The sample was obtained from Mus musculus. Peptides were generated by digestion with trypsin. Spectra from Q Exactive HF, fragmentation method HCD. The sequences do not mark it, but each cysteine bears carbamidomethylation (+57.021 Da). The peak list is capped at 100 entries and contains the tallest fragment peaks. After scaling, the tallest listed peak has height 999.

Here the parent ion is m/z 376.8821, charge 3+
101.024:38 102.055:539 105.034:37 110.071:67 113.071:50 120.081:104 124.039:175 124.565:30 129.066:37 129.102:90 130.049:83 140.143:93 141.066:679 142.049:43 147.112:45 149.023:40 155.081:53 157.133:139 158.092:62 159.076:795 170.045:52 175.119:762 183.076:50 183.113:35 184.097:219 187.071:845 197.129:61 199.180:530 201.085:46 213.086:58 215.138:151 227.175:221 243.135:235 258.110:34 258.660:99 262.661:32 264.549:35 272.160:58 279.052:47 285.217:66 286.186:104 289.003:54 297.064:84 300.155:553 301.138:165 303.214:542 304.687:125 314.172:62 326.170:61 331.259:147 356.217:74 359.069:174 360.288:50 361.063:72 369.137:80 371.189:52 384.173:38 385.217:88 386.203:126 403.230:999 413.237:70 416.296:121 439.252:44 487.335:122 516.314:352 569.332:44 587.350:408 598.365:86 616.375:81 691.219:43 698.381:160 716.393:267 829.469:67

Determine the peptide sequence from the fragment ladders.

For precursor m/z 376.8821 and charge 3+: neutral mass 1127.624 Da.

y ladder (C-terminus first), start = water + proton (19.018):
y1 175.119: +156.101 = R
y? 403.230: +228.111 = a gap consistent with D + L/I, or E + V, or M + P
y? 516.314: +113.084 = L/I
y? 587.350: +71.036 = A
y? 716.393: +129.043 = E
y? 829.469: +113.076 = L/I
Beyond the last y ion, up to the whole peptide (MH+): 299.16 = a gap consistent with L/I + W

b ladder from the N-terminus, baseline proton = 1.007:
b? 187.071: +186.064 = a gap consistent with W, or A + D, or E + G
b? 300.155: +113.084 = L/I
b? 413.237: +113.082 = L/I

Sequence with mass gaps: <186.064>LLEAL<228.111>R. L stands for leucine or isoleucine, which have the same mass.

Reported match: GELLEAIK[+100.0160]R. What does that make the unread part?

GE accounts for the 186.064 gap (calc. 186.064).
K[+100.0160] accounts for the 228.111 gap (calc. 228.111).
Peptide mass: 1127.619 Da (calculated).

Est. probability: 90%
Ions assigned: 175.12 = y1 | 403.23 = y2 | 516.31 = y3 | 258.66 = y3^2 | 587.35 = y4 | 716.39 = y5 | 829.47 = y6 | 187.07 = b2 | 300.16 = b3 | 413.24 = b4 | 158.09 = y1-NH3 | 385.22 = y2-H2O | 386.20 = y2-NH3 | 698.38 = y5-H2O | 159.08 = a2 | 272.16 = a3 | 183.08 = int(EA-H2O) | 199.18 = int(LL-CO) | 201.09 = int(EA) | 215.14 = int(EL-CO) | 227.18 = int(LL) | 243.14 = int(EL) | 314.17 = int(LEA) | 356.22 = int(ELL) | 102.06 = imm(E)